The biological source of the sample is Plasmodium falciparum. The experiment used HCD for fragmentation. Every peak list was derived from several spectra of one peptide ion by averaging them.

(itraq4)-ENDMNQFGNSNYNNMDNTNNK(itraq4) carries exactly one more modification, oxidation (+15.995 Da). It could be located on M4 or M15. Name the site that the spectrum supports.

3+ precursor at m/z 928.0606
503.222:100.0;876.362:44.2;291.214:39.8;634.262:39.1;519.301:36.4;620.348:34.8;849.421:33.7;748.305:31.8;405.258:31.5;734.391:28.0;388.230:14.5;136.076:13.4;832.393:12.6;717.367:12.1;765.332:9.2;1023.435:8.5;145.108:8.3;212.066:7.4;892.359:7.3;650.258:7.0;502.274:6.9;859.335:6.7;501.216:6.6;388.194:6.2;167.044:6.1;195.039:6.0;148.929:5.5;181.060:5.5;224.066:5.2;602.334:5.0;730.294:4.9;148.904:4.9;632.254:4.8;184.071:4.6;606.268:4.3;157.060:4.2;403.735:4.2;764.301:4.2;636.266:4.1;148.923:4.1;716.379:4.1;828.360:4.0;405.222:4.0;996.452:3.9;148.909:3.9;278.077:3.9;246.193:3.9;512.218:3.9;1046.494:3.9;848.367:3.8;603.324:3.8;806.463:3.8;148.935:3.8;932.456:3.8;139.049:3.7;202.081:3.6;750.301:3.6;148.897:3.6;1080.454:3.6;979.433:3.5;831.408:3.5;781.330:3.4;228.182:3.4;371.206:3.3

M15 is the site: (itraq4)-ENDMNQFGNSNYNNM(ox)DNTNNK(itraq4). What is seen for b(4) at 634.262, b(5) at 748.305 and b(6) at 876.362 fits M15 and does not fit M4.

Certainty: very high
Fragment assignments:
m/z 503.22: b(3)
m/z 876.36: b(6)
m/z 291.21: y(1)
m/z 634.26: b(4)
m/z 519.30: y(3)
m/z 620.35: y(4)
m/z 849.42: y(6)
m/z 748.31: b(5)
m/z 405.26: y(2)
m/z 734.39: y(5)
m/z 388.23: y(2)-17
m/z 136.08: imm. Y
m/z 832.39: y(6)-17
m/z 717.37: y(5)-17
m/z 1023.44: b(7)
m/z 145.11: cleaved tag
m/z 502.27: y(3)-17
m/z 859.34: b(6)-17
m/z 388.19: b(2)
m/z 602.33: y(4)-18
m/z 730.29: b(5)-18
m/z 184.07: NS-18 internal
m/z 606.27: a(4)
m/z 716.38: y(5)-18
m/z 996.45: y(7)
m/z 1046.49: y(8)-64
m/z 848.37: a(6)
m/z 603.32: y(4)-17
m/z 932.46: y(7)-64
m/z 202.08: NS internal
m/z 1080.45: b(8)
m/z 979.43: y(7)-17
m/z 831.41: y(6)-18